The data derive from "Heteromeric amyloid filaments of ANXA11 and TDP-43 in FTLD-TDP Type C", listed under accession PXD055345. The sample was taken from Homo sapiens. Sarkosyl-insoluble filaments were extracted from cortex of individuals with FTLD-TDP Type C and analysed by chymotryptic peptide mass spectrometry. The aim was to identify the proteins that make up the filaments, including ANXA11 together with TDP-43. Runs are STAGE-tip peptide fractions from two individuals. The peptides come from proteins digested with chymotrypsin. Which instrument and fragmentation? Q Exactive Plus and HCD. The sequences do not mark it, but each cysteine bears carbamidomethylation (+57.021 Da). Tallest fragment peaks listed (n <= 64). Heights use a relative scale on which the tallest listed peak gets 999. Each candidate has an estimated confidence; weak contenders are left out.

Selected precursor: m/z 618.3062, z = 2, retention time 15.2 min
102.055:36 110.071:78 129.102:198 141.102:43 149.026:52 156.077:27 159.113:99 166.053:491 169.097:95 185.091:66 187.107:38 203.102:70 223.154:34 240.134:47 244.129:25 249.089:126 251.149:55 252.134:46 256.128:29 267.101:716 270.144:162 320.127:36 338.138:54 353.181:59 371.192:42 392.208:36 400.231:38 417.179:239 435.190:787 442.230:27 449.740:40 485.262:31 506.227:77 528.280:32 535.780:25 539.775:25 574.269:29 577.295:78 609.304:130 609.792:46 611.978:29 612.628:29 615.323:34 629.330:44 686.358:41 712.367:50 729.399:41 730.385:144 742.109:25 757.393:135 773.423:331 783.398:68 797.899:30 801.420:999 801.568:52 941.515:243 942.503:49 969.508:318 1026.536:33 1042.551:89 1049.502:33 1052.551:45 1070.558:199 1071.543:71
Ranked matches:
1) SVGRQTTAPATM(ox) [99%]
Modifications: oxidation on M12 | Formula: C49H86N16O19S | Calculated mass: 1234.5976 Da | Share of listed intensity explained: 80% | Bond coverage: 9 of 11 | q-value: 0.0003 | Taxon: Homo sapiens | Observed mass: 1234.598 Da
Peak identities:
m/z 801.42: b(8)
m/z 435.19: y(4)
m/z 267.10: y(2)
m/z 166.05: y(1)
m/z 773.42: a(8)
m/z 969.51: b(10)
m/z 941.52: a(10)
m/z 417.18: y(4)-H2O
m/z 1070.56: b(11)
m/z 270.14: internal TAP
m/z 730.39: b(7)
m/z 609.30: precursor-H2O++
m/z 249.09: y(2)-H2O
m/z 159.11: a(2)
m/z 169.10: b(2)-H2O
m/z 506.23: y(5)
m/z 203.10: y(2)-CH4SO
m/z 338.14: y(3)
m/z 712.37: b(7)-H2O
m/z 240.13: internal APA
m/z 252.13: internal TAP-H2O
m/z 609.79: precursor-NH3++
m/z 1052.55: b(11)-H2O
m/z 629.33: b(6)
m/z 371.19: y(4)-CH4SO
m/z 449.74: b(9)++
m/z 187.11: b(2)
m/z 400.23: b(4)
m/z 102.06: y(1)-CH4SO
m/z 392.21: b(8)-H2O++
m/z 320.13: y(3)-H2O
m/z 1049.50: y(10)
m/z 485.26: b(10)++
m/z 442.23: y(5)-CH4SO
m/z 244.13: b(3)
m/z 535.78: b(11)++